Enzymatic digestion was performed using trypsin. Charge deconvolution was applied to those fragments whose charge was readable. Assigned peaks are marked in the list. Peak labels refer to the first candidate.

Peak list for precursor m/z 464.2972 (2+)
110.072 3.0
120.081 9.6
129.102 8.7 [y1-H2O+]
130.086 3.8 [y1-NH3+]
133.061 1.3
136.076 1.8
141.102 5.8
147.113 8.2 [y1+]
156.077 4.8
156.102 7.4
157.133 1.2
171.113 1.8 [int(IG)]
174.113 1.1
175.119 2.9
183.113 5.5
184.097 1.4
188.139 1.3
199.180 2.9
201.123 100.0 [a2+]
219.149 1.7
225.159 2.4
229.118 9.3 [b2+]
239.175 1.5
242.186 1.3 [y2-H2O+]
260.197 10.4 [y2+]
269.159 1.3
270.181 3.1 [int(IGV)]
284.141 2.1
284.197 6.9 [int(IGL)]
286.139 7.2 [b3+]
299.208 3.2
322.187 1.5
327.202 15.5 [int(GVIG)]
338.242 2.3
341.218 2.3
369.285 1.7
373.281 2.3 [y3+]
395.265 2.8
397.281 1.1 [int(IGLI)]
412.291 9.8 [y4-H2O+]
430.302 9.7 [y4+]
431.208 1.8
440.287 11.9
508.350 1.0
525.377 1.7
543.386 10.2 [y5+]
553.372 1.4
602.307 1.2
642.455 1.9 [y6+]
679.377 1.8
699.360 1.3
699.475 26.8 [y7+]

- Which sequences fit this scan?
  1) DIGVIGLIK: firm

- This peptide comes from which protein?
  Condensin complex subunit 2 (LOC118272724, A0A9R0D9D7, Spodoptera frugiperda), residues 697 to 705; the same sequence is also encoded elsewhere (other genes: 1).

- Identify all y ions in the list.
  y1, y2, y3, y4, y5, y6 and y7.

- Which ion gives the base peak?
  Identity of m/z 201.123: a2+ - the first 2 residues (DI), charge 1+, minus CO.

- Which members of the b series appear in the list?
  b2 and b3.